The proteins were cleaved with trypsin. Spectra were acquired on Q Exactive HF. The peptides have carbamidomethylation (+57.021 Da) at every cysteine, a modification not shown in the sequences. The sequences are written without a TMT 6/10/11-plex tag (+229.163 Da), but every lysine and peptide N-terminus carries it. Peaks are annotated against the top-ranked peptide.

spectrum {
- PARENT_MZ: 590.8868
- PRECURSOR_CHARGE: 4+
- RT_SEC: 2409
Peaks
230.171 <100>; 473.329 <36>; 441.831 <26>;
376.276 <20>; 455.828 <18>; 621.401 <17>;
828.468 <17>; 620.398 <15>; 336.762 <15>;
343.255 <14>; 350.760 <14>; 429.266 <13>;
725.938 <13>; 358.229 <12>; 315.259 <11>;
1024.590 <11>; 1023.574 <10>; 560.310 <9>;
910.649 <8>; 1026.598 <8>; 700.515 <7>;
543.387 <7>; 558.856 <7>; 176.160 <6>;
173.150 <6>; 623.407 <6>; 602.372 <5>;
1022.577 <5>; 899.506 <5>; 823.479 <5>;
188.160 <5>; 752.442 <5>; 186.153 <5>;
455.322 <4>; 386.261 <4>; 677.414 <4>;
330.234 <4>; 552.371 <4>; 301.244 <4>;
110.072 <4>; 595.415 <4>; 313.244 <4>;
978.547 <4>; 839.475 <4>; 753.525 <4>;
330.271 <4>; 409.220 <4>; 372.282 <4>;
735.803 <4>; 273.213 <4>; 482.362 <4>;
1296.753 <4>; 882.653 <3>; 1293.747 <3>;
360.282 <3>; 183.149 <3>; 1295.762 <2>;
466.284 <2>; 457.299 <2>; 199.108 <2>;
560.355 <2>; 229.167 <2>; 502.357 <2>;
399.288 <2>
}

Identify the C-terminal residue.
K, lysine.

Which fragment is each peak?
- y1, 376.276
- y2, 473.329
- y3, 602.372
- y5, 828.468
- y6, 899.506
- y8++, 677.414
- y9++, 725.938
- b1, 343.255
- b2, 700.515
- b2++, 350.760
- b3++, 399.288
- b4, 910.649
- b4++, 455.828
- y2-H2O, 455.322
- a1, 315.259
- a4, 882.653
- int PPK, 552.371
- int PPKA, 623.407
- tag ion, 230.171

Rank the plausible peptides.
* LKPLPPKAPEEPK | near certain, 99%

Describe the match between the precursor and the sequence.
The deviation from the calculated m/z of 590.8826 is +7.1 ppm.

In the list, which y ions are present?
y1, y2, y3, y5, y6, y8 and y9.